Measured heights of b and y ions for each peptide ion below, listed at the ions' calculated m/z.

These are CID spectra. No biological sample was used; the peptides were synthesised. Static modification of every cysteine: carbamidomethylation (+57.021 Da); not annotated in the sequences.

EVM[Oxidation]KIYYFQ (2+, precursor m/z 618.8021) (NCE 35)
229.118 12 b2
252.628 2 b4²⁺
294.145 44 y2
309.170 2 b5²⁺
376.154 12 b3
431.229 7 y6²⁺
457.208 100 y3
472.233 20 b7²⁺
504.249 33 b4
504.747 33 y7²⁺
545.768 58 b8²⁺
554.281 86 y8²⁺
620.271 1 y4
733.356 6 y5
780.396 32 b6
861.451 7 y6
943.459 15 b7
1008.486 53 y7
1090.528 14 b8
1107.554 27 y8

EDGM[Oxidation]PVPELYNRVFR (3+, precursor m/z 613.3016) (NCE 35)
175.119 1 y1
211.132 1 y3²⁺
245.077 1 b2
289.182 1 y4²⁺
302.098 1 b3
322.187 1 y2
346.204 1 y5²⁺
421.256 1 y3
427.735 1 y6²⁺
449.134 2 b4
484.277 1 y7²⁺
546.186 1 b5
548.799 1 y8²⁺
577.357 3 y4
597.325 32 y9²⁺
645.255 2 b6
646.859 2 y10²⁺
695.385 100 y11²⁺
709.324 1 b12²⁺
742.308 2 b7
768.903 2 y12²⁺
797.414 4 y13²⁺
832.393 2 b14²⁺
854.463 1 y6
854.927 1 y14²⁺
871.350 1 b8
967.547 1 y7
984.434 1 b9
1096.590 1 y8
1417.642 1 b12

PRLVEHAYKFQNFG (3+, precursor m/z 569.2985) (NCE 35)
184.126 2 b3²⁺
223.108 12 y2
254.161 9 b2
298.182 8 b5²⁺
337.151 16 y3
366.711 55 b6²⁺
367.245 31 b3
370.690 5 y6²⁺
402.230 64 b7²⁺
452.222 31 y7²⁺
465.209 19 y4
466.314 47 b4
483.761 100 b8²⁺
487.740 17 y8²⁺
547.809 74 b9²⁺
556.270 29 y9²⁺
595.356 35 b5
612.278 12 y5
620.791 6 y10²⁺
621.343 11 b10²⁺
670.325 9 y11²⁺
685.372 45 b11²⁺
732.415 16 b6
740.373 19 y6
742.394 68 b12²⁺
803.452 12 b7
903.436 34 y7
966.516 12 b8
974.473 44 y8